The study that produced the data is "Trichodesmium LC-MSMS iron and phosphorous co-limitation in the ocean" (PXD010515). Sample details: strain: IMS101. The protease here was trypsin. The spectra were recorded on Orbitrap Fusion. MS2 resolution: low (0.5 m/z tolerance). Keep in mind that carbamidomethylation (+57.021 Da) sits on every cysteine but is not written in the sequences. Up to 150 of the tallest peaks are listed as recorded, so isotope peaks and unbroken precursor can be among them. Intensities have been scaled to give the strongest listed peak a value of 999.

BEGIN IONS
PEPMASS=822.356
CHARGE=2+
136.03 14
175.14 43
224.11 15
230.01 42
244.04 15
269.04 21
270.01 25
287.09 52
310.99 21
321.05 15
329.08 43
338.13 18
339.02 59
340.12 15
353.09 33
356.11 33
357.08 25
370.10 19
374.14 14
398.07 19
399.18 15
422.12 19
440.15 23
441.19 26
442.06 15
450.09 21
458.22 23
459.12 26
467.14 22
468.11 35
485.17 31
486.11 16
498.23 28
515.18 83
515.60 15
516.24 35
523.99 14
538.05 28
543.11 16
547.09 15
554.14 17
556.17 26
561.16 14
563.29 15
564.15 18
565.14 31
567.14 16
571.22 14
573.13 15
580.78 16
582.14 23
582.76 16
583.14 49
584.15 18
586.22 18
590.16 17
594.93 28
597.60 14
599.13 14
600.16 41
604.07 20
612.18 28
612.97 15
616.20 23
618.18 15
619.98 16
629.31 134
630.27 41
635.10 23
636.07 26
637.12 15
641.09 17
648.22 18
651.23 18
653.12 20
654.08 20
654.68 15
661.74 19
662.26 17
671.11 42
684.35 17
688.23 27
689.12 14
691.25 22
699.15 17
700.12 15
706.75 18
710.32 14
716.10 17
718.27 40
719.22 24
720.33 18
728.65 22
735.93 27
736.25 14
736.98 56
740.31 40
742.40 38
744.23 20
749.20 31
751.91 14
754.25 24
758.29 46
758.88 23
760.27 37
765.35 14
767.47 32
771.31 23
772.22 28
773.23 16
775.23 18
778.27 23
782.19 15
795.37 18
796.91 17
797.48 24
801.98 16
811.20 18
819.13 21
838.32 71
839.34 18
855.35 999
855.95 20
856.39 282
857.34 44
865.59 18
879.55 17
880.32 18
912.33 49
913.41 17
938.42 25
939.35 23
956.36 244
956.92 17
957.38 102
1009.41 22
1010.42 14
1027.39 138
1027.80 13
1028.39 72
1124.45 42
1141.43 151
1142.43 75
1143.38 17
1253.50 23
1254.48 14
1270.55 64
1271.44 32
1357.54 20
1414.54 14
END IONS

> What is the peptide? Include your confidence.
{"DNGSENATPENGPWR": "secure"}

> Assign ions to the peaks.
{"175.14": "y1", "458.22": "y3", "515.18": "y4", "629.31": "y5", "758.29": "y6", "855.35": "y7", "956.36": "y8", "1027.39": "y9", "1141.43": "y10", "1270.55": "y11", "1357.54": "y12", "230.01": "b2", "287.09": "b3", "688.23": "b7", "440.15": "y3-H2O", "441.19": "y3-NH3", "498.23": "y4-NH3", "612.18": "y5-NH3", "740.31": "y6-H2O", "838.32": "y7-NH3", "938.42": "y8-H2O", "1009.41": "y9-H2O", "1124.45": "y10-NH3", "1253.50": "y11-NH3", "269.04": "b3-H2O", "270.01": "b3-NH3", "356.11": "b4-H2O", "485.17": "b5-H2O", "600.16": "b6-NH3", "671.11": "b7-NH3", "771.31": "b8-H2O", "772.22": "b8-NH3", "630.27": "y5 M+1", "689.12": "b7 M+1", "773.23": "b8-NH3 M+1", "839.34": "y7-NH3 M+1", "1142.43": "y10 M+1", "1254.48": "y11-NH3 M+1", "1271.44": "y11 M+1"}

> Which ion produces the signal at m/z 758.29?
m/z 758.29 = y6; the last 6 residues (ENGPWR), charge 1+.